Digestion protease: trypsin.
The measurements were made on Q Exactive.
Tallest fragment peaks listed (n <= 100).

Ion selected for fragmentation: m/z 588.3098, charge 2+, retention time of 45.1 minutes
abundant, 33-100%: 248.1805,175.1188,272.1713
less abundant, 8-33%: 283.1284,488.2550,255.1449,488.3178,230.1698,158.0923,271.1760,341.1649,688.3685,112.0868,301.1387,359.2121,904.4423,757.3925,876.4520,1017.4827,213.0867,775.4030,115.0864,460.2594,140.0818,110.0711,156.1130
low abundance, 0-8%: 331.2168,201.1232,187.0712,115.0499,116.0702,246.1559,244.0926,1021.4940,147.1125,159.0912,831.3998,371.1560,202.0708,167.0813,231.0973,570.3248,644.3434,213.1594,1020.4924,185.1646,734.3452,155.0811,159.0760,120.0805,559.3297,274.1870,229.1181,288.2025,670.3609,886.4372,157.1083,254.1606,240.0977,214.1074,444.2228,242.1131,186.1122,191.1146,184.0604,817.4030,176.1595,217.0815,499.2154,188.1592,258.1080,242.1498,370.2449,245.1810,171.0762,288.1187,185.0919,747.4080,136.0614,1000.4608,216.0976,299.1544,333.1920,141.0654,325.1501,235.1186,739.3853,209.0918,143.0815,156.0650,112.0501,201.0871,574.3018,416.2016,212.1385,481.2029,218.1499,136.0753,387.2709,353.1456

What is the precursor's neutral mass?
Computed: 1174.605 Da. Method: (m/z − 1.00728) × 2.

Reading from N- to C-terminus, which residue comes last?
Residue: arginine (R).

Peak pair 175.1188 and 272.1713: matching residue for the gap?
The distance between the peaks is 97.0525, which fits the residue mass of proline (P), 97.0528.

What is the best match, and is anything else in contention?
[+229.1629]-EEVTSEPR, probability 0.99

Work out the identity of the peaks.
175.12 (y1) | 272.17 (y2) | 488.26 (b2) | 255.14 (y2-NH3) | 230.17 (intact tag) | 158.09 (y1-NH3) | 688.37 (b4) | 112.09 (R-NH3 immonium) | 359.21 (b1) | 904.44 (b6) | 757.39 (b5-H2O) | 876.45 (a6) | 775.40 (b5) | 460.26 (a2) | 331.22 (a1) | 559.33 (a3) | 670.36 (b4-H2O) | 886.44 (b6-H2O) | 157.11 (y1-H2O) | 254.16 (y2-H2O) | 817.40 (y7) | 747.41 (a5)

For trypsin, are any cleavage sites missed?
There are none.

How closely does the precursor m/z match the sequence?
Theoretical m/z 588.3089; mass error +1.5 ppm.

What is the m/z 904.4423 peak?
m/z 904.4423 is assigned as b6, that is, the first 6 residues (EEVTSE), charge 1+.

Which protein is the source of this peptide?
NEDD4-binding protein 2-like 2 (N4BP2L2, Q92802), residues 15 to 22.